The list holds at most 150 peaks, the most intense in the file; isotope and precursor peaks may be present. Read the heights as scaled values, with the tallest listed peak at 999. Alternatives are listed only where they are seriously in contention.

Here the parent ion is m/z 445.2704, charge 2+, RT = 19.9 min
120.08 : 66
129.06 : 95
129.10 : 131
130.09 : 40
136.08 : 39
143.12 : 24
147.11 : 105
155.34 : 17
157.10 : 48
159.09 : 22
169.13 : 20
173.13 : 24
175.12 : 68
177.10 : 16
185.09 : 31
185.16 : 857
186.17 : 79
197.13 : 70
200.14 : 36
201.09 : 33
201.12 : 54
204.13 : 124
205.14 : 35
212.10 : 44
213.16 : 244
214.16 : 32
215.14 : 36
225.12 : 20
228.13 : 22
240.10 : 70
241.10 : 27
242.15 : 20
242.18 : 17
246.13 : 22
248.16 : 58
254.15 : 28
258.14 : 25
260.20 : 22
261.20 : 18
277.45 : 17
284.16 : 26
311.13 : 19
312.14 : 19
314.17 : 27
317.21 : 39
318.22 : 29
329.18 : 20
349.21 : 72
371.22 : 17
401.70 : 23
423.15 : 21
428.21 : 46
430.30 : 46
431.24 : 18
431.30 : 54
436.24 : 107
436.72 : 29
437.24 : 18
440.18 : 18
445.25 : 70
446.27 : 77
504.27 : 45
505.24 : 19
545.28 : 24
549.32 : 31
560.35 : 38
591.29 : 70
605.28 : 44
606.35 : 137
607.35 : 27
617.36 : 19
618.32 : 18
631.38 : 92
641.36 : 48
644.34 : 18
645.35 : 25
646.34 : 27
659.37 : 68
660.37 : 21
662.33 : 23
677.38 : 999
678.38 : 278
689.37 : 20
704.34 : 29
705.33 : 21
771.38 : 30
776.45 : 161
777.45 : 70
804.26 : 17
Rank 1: IVAGLSTTK (confidence 99%)
PTMs: none
Calculated mass: 888.5280 Da
Precursor error: -2.0 ppm
Matched intensity: 63%
Cleavages seen: 8 of 8
Source protein: Laminin subunit alpha lam-3 (lam-3, G5ECE3)
Position in protein: 1482-1490
Annotation: y1+ = 147.11; y2+ = 248.16; y3+ = 349.21; y4+ = 436.24; y5+ = 549.32; y6+ = 606.35; y7+ = 677.38; y8+ = 776.45; b2+ = 213.16; y1-H2O+ = 129.10; y1-NH3+ = 130.09; y7-H2O+ = 659.37; a2+ = 185.16; AG internal = 129.06; LS-CO internal = 173.13; LS internal = 201.12; VAG internal = 228.13; AGL internal = 242.15; GLS internal = 258.14; AGLS internal = 329.18; a2+ M+1 = 186.17; b2+ M+1 = 214.16; y6+ M+1 = 607.35; y7-H2O+ M+1 = 660.37; y7+ M+1 = 678.38; y8+ M+1 = 777.45

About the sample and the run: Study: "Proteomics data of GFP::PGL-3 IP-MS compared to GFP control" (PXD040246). This sample is of Caenorhabditis elegans origin. Sample details: material: embryos; treatment: heat stress (26 °C); extract: GFP-Trap immunoprecipitation. The proteins were cleaved with trypsin. Acquisition details: instrument Orbitrap Exploris 480, fragmentation HCD.